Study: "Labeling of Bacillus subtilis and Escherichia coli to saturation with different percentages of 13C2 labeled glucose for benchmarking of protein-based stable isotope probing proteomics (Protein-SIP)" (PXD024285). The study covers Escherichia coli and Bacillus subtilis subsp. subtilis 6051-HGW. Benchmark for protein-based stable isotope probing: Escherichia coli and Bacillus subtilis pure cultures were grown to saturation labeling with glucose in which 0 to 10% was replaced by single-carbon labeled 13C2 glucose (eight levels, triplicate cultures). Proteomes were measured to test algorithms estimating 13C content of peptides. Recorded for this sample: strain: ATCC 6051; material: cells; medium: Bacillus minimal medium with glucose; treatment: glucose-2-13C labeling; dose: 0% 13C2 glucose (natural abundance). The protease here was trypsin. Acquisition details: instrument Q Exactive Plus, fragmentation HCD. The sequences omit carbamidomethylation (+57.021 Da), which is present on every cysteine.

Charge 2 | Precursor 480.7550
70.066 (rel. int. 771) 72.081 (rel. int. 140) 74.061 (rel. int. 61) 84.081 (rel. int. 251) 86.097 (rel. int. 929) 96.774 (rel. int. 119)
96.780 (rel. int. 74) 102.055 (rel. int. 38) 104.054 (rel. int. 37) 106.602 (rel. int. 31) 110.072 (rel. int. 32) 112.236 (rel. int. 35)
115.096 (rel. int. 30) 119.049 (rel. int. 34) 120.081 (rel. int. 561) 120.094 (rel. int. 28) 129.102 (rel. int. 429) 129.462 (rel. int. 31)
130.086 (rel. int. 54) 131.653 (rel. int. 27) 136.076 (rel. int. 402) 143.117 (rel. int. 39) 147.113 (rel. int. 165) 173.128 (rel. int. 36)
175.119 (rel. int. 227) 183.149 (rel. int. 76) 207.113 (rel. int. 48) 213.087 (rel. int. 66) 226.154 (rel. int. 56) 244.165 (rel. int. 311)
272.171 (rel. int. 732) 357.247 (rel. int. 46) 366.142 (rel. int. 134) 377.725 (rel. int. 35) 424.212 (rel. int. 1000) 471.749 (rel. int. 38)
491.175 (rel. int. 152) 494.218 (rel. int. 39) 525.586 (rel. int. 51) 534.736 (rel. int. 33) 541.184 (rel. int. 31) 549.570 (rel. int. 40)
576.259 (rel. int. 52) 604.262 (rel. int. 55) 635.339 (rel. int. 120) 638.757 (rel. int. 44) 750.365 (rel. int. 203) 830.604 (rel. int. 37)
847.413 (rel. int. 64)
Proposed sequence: LPDYDLPK
Estimated confidence: very high
Modifications: none
Chemical formula: C45H69N9O14
Calculated monoisotopic mass: 959.4964 Da
Precursor error: -1.0 ppm
Intensity explained: 64%
Backbone bonds with an ion: 6 of 7
Organism: Bacillus subtilis
Residues whose order the peaks leave open: Y4-D5
Annotation: 70.066 = imm P | 84.081 = imm K-NH3 | 86.097 = imm L/I | 129.102 = y1-H2O | 130.086 = y1-NH3 | 136.076 = imm Y | 147.113 = y1 | 183.149 = a2 | 213.087 = internal-PD | 226.154 = y2-H2O | 244.165 = y2 | 357.247 = y3 | 424.212 = y7++ | 471.749 = precursor-H2O++ | 491.175 = internal-PDYD | 604.262 = b5 | 635.339 = y5 | 750.365 = y6 | 847.413 = y7